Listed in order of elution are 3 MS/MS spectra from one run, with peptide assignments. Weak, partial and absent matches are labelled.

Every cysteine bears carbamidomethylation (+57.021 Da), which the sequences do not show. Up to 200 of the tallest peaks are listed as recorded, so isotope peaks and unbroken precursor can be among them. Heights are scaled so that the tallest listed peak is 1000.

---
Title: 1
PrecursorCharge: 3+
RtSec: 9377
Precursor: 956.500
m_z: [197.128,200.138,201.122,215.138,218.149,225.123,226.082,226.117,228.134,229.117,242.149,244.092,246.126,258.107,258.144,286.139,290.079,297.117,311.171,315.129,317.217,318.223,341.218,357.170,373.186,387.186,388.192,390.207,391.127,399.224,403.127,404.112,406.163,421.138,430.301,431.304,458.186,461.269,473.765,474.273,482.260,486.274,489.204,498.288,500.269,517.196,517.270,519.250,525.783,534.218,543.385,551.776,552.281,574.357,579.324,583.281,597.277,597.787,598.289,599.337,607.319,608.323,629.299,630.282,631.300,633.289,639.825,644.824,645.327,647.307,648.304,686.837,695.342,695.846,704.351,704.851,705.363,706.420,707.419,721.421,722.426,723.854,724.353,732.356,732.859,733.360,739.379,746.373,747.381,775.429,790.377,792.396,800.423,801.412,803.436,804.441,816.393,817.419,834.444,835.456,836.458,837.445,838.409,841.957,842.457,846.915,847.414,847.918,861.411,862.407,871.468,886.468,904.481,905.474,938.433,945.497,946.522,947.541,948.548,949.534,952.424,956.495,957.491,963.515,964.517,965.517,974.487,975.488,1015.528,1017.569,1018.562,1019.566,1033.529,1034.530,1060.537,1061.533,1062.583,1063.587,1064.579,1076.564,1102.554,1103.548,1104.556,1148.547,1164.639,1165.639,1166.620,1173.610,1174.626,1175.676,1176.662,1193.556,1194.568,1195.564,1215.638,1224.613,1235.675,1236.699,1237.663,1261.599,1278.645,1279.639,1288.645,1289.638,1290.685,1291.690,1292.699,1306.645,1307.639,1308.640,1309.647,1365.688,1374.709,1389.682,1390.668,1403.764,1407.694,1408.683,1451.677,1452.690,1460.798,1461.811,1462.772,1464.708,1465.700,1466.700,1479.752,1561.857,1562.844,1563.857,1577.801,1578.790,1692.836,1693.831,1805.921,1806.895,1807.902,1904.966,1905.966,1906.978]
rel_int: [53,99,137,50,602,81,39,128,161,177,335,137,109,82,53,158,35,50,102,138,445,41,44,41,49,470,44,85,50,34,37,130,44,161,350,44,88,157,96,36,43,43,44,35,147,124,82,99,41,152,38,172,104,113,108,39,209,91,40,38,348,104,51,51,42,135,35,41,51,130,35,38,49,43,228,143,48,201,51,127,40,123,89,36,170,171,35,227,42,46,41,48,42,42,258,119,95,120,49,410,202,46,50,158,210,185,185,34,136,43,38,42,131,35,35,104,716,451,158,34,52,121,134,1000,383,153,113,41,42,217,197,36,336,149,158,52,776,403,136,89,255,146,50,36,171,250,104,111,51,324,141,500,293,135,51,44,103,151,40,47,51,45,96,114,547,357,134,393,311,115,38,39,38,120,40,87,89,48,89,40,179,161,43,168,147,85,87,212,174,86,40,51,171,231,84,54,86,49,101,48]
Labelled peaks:
int(PV): 197.128
y2-H2O: 200.138
y2-NH3: 201.122
int(IT): 215.138
y2: 218.149
b2-NH3: 225.123
int(QV): 228.134
int(VE): 229.117
b2: 242.149
int(QE): 258.107
int(GLD): 286.139
int(EC): 290.079
y3: 317.217
y3 isotope: 318.223
b3: 341.218
int(TGLD): 387.186
int(TGLD) isotope: 388.192
int(M[+31.9898]IL): 390.207
int(TEC): 391.127
int(GLDL): 399.224
int(QEM[+31.9898]-H2O): 403.127
int(EM[+31.9898]I): 406.163
int(QEM[+31.9898]): 421.138
y4: 430.301
y4 isotope: 431.304
y8^2+: 482.260
b9^2+: 517.270
int(EM[+31.9898]IL): 519.250
int(QEM[+31.9898]I): 534.218
y5: 543.385
y10-H2O^2+: 579.324
b10^2+: 597.277
b5: 607.319
b5 isotope: 608.323
b11-H2O^2+: 644.824
b11-H2O^2+ isotope: 645.327
b12-H2O^2+: 695.342
b12-H2O^2+ isotope: 695.846
b12^2+: 704.351
b12^2+ isotope: 704.851
y6: 706.420
y6 isotope: 707.419
b13-H2O^2+: 723.854
b13-H2O^2+ isotope: 724.353
b13^2+: 732.859
b13^2+ isotope: 733.360
b7: 803.436
b7 isotope: 804.441
y7: 835.456
y7 isotope: 836.458
b15-NH3^2+: 838.409
b15^2+: 846.915
b15^2+ isotope: 847.414
b15^2+ 2nd isotope: 847.918
b8-H2O: 886.468
b8: 904.481
y8-H2O: 945.497
parent^3+: 956.495
y8: 963.515
y8 isotope: 964.517
y8 2nd isotope: 965.517
b9-H2O: 1015.528
b9: 1033.529
b9 isotope: 1034.530
y9: 1062.583
y9 isotope: 1063.587
y10: 1175.676
b10: 1193.556
b10 isotope: 1194.568
b10 2nd isotope: 1195.564
a11: 1278.645
a11 isotope: 1279.639
b11-H2O: 1288.645
b11-H2O isotope: 1289.638
y11: 1290.685
y11 isotope: 1291.690
y11 2nd isotope: 1292.699
b11: 1306.645
b11 isotope: 1307.639
b11 2nd isotope: 1308.640
b11 3rd isotope: 1309.647
b12-H2O: 1389.682
b12-NH3: 1390.668
y12: 1403.764
b12: 1407.694
y13: 1460.798
y13 isotope: 1461.811
b13: 1464.708
b13 isotope: 1465.700
b13 2nd isotope: 1466.700
y14: 1561.857
b14: 1577.801
b15: 1692.836
b15 isotope: 1693.831
b16: 1805.921
b17: 1904.966
b17 isotope: 1905.966
b17 2nd isotope: 1906.978
Suggested sequence: LQVEHPVTECITGLDLVQEM[+31.9898]ILVAK
Probability: 85%
Monoisotopic mass: 2866.4820 Da
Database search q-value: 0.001
Residues the ladder does not order: L1-Q2, E4-H5, P6-V7, A24-K25

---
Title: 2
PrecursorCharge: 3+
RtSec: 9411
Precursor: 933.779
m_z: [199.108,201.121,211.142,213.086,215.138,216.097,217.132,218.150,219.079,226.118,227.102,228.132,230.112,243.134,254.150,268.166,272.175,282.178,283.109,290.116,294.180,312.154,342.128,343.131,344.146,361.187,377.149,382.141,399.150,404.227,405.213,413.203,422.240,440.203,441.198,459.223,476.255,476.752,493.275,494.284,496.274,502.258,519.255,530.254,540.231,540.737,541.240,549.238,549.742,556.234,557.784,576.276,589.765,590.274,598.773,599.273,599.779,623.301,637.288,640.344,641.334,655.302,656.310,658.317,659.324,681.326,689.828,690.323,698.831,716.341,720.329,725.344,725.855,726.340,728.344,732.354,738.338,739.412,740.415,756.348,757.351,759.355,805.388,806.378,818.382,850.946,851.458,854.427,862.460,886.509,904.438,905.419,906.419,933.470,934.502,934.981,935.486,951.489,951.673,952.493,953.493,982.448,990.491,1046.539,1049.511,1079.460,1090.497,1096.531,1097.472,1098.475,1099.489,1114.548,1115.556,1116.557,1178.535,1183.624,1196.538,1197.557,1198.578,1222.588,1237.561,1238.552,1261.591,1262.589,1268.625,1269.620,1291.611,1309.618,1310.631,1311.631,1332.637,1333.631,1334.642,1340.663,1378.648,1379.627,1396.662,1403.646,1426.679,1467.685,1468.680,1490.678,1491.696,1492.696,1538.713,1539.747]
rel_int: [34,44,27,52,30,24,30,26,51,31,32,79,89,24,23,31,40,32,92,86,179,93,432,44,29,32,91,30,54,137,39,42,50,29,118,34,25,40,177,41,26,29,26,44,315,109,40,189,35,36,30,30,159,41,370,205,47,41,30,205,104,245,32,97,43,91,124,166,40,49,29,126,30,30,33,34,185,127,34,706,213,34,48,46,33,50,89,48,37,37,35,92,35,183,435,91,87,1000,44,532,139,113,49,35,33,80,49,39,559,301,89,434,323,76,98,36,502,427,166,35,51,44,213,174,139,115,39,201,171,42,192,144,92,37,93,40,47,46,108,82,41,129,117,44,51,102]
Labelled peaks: none
Suggested sequence: none found

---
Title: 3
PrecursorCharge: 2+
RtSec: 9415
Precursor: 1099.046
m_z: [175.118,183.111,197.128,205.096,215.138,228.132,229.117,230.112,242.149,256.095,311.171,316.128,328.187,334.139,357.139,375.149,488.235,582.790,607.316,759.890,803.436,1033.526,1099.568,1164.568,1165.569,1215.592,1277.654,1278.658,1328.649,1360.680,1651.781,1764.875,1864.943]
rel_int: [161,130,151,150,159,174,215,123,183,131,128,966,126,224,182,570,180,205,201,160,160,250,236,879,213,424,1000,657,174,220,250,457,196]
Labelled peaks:
int(PV): 197.128
y1: 205.096
int(IT): 215.138
int(QV): 228.132
int(VE): 229.117
b2: 242.149
y2-H2O: 316.128
int(DLV): 328.187
y2: 334.139
int(TGTD): 375.149
b10^2+: 582.790
b5: 607.316
b14-H2O^2+: 759.890
b7: 803.436
b9: 1033.526
b10: 1164.568
b10 isotope: 1165.569
b11: 1277.654
b11 isotope: 1278.658
b12-H2O: 1360.680
b15: 1651.781
b16: 1764.875
Suggested sequence: LQVEHPVTEMITGTDLVEW
Probability: 99%
Monoisotopic mass: 2196.0773 Da
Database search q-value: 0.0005
Residues the ladder does not order: L1-Q2, V3-H5, P6-V7, T8-E9, T12-D15

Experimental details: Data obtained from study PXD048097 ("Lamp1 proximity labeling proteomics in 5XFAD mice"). The sample under study is from Mus musculus. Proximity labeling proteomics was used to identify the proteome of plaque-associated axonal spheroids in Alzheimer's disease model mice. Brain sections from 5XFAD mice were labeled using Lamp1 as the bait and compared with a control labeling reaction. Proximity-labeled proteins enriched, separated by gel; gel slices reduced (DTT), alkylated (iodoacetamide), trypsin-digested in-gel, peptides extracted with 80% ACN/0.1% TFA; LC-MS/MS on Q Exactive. Digestion: trypsin. Tandem mass spectra were obtained on Q Exactive by means of HCD fragmentation.